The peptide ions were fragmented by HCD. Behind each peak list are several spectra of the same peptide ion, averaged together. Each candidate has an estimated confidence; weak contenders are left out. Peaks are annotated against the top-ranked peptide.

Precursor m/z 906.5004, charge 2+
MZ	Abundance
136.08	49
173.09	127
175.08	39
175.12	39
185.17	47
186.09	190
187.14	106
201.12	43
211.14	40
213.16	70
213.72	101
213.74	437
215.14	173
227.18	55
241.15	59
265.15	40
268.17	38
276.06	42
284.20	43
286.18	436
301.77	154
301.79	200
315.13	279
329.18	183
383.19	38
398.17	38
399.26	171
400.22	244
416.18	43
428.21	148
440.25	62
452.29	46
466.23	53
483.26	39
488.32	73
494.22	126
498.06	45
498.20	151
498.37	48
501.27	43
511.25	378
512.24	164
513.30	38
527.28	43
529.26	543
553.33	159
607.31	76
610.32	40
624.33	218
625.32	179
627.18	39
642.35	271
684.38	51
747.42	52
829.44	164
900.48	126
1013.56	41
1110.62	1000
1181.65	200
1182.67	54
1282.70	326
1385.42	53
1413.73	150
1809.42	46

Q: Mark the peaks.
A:
b2+ 173.09
y1+ 175.12
b3-H2O+ 268.17
b3+ 286.18
b4+ 399.26
y4+ 488.32
b7-H2O+ 684.38
y7+ 829.44
y8+ 900.48
y9+ 1013.56
y10+ 1110.62
y11+ 1181.65
y11+ 13C 1182.67
y12+ 1282.70
y13+ 1413.73

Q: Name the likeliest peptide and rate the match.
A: TALLMTAPLAPEDTVIR
Estimated probability: 99%

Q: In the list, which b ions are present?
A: b2, b3 and b4.

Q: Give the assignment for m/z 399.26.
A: m/z 399.26 is due to b4+, that is, the first 4 residues (TALL), charge 1+.

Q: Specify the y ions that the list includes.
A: y1, y4, y7, y8, y9, y10, y11, y12 and y13.